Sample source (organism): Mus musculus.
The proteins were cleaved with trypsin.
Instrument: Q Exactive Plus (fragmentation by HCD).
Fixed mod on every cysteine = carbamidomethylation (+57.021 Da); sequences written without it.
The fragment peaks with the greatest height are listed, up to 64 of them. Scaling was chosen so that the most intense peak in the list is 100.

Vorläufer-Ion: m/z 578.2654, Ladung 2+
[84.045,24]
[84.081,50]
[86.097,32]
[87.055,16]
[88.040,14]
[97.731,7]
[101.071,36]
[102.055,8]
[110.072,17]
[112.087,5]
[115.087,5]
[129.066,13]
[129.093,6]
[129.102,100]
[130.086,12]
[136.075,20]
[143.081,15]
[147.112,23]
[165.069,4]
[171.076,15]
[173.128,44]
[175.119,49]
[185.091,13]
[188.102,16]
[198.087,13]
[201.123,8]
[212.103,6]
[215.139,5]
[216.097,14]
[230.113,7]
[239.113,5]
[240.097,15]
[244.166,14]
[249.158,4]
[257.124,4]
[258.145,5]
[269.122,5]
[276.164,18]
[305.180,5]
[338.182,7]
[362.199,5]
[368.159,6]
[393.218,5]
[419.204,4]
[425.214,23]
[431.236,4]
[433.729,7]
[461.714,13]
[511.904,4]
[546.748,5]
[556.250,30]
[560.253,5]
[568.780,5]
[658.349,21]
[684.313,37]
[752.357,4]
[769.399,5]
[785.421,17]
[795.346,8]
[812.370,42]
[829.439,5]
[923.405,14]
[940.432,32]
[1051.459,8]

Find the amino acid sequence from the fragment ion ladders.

Precursor m/z 578.2654 at 2+ works out to 1154.516 Da neutral mass.

y series, C-terminal end first, starting from the mass of water plus a proton (19.018):
y1 175.119: +156.101 = R
y2 338.182: +163.063 = Y
y3 425.214: +87.032 = S
y4 556.250: +131.036 = M
y5 684.313: +128.063 = Q
y6 812.370: +128.057 = Q
y7 940.432: +128.062 = Q
What remains between the final y ion and the whole peptide (MH+)? 215.09 = a gap that may be N + T, or Q + S (this step gives no order)

From these steps alone: <215.09>QQQMSYR.

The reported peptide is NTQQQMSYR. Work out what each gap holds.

- NT: calculated 215.091, observed 215.09
The peptide's calculated mass is 1154.514 Da.

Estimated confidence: 0.99
Identified fragments:
175.119 y1+
812.370 y6+
684.313 y5+
101.071 Imm-Q
940.432 y7+
556.250 y4+
84.045 Imm-Q-NH3
425.214 y3+
136.075 Imm-Y
188.102 a2+
87.055 a1+
216.097 b2+
923.405 y7-NH3+
198.087 b2-H2O+
461.714 y7-H2O++
795.346 y6-NH3+
338.182 y2+
112.087 Imm-R-NH3